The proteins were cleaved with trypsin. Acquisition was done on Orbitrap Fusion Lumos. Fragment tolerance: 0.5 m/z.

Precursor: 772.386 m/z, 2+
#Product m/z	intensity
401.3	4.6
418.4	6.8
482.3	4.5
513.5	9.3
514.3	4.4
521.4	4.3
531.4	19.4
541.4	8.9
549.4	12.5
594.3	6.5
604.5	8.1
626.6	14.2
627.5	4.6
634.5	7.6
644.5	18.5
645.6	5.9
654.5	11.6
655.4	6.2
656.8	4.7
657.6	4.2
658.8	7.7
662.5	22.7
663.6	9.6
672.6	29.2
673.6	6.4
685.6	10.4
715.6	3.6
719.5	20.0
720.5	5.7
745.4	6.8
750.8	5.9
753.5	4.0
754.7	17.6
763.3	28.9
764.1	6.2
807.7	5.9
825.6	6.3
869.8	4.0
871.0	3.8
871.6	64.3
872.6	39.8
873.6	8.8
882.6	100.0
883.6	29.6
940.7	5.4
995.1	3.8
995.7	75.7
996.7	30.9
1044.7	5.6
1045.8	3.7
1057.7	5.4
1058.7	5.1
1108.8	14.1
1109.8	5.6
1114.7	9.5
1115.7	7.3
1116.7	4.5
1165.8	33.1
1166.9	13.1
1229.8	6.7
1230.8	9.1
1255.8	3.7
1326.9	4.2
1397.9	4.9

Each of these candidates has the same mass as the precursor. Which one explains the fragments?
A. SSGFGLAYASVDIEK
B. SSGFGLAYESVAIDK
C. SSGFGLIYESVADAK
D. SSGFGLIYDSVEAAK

Choice D, SSGFGLIYDSVEAAK. Count the b and y ions that match: 7 for A, 7 for B, 12 for C and 16 for D.

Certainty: 0.99
Peak annotations: 604.5 (y6), 719.5 (y7), 882.6 (y8), 995.7 (y9), 1108.8 (y10), 1165.8 (y11), 685.6 (y13 2+), 549.4 (b6), 662.5 (b7), 825.6 (b8), 940.7 (b9), 1255.8 (b12), 1326.9 (b13), 1397.9 (b14), 401.3 (y4-NH3), 531.4 (b6-H2O), 644.5 (b7-H2O), 807.7 (b8-H2O), 521.4 (a6), 634.5 (a7), 763.3 (p-H2O 2+), 645.6 (b7-H2O isotope), 663.6 (b7 isotope), 720.5 (y7 isotope), 883.6 (y8 isotope), 996.7 (y9 isotope), 1109.8 (y10 isotope), 1166.9 (y11 isotope)